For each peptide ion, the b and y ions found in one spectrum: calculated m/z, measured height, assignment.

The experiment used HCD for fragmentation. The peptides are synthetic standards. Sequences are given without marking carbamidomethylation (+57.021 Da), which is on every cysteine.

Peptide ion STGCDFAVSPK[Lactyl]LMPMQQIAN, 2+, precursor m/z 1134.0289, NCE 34
133.061=33% y1
189.087=11% b2
204.098=30% y2
317.182=13% y3
445.241=20% y4
573.299=8% y5
801.392=100% y7
932.433=29% y8
1342.686=16% y11

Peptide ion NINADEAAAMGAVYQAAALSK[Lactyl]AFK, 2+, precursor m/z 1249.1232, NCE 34
147.113=15% y1
228.134=61% b2
294.181=21% y2
342.177=47% b3
365.218=37% y3
413.214=23% b4
528.241=11% b5
565.334=46% y4
652.366=100% y5
657.284=11% b6
728.321=15% b7
765.451=37% y6
799.358=18% b8
836.488=49% y7
870.395=12% b9
907.525=37% y8
978.562=49% y9
1001.436=8% b10
1106.620=31% y10
1269.684=46% y11
1368.752=18% y12
1439.789=16% y13
1496.811=53% y14
1627.851=19% y15
1698.888=22% y16
1769.925=9% y17
1840.963=9% y18

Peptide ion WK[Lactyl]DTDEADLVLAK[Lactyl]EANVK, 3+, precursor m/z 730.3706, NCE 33
147.113=24% y1
246.181=8% y2
360.224=19% y3
380.714=6% y6++
387.203=14% b2
416.232=7% y7++
431.261=22% y4
459.696=12% b7++
472.774=11% y8++
517.209=8% b8++
560.304=34% y5
573.751=7% b9++
603.277=5% b4
718.304=11% b5
760.420=48% y6
831.457=75% y7
847.347=29% b6
918.384=6% b7
944.541=78% y8
1033.411=100% b8
1043.609=25% y9
1146.495=22% b9

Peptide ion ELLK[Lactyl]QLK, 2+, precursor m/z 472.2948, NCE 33
147.113=40% y1
243.134=16% b2
260.197=21% y2
294.689=2% y4++
351.231=20% y5++
388.255=25% y3
407.773=2% y6++
588.372=100% y4
701.456=78% y5
814.540=4% y6

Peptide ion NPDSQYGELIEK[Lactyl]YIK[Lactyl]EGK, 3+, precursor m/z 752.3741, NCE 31
147.113=33% y1
204.134=65% y2
212.103=8% b2
267.150=2% y4++
323.692=3% y5++
327.130=1% b3
333.177=42% y3
405.224=26% y6++
414.162=8% b4
505.282=10% y7++
533.293=100% y4
542.221=24% b5
569.803=2% y8++
646.377=79% y5
705.284=30% b6
747.409=1% y11++
762.305=3% b7
805.373=9% b13++
809.440=98% y6
891.348=71% b8
1004.432=49% b9
1009.556=75% y7
1026.494=1% b16++
1117.516=30% b10
1138.599=88% y8
1246.559=20% b11
1251.683=13% y9

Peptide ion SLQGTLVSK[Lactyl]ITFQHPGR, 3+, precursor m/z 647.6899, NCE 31
175.119=32% y1
201.123=52% b2
232.140=8% y2
329.193=100% y3
371.193=11% y6++
421.717=5% y7++
466.252=30% y4
478.259=7% y8++
487.251=7% b5
578.317=5% y9++
594.311=16% y5
621.833=25% y10++
671.367=16% y11++
727.909=6% y12++
741.379=12% y6
778.433=4% y13++
786.436=3% b8
806.938=22% b14++
806.944=22% y14++
842.427=52% y7
855.465=1% b15++
870.973=13% y15++
955.511=34% y8
1155.627=6% y9
1242.659=33% y10
1341.727=2% y11
1454.811=2% y12

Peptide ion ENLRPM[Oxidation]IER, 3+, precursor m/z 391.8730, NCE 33
175.119=100% y1
209.126=1% y3++
244.093=5% b2
304.162=47% y2
331.171=59% y5++
409.221=63% y6++
417.246=75% y3
465.763=43% y7++
500.250=3% b8++
513.278=2% b4
522.785=13% y8++
564.281=27% y4
661.334=45% y5
870.450=1% b7

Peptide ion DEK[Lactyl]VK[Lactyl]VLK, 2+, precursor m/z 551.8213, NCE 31
147.113=91% y1
245.077=30% b2
260.197=32% y2
359.265=33% y3
429.787=29% y6++
445.193=60% b3
478.769=3% b7++
544.261=9% b4
559.381=58% y4
658.450=100% y5
744.377=6% b5
843.446=5% b6
858.566=68% y6

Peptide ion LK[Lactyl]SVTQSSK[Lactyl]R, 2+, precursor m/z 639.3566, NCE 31
175.119=13% y1
314.207=38% b2
339.182=1% y5++
375.235=2% y2
401.239=14% b3
452.243=1% b8++
462.267=3% y3
500.308=2% b4
549.299=16% y4
582.815=4% y9++
677.358=14% y5
778.405=34% y6
816.446=1% b7
877.474=16% y7
964.506=100% y8
1164.622=3% y9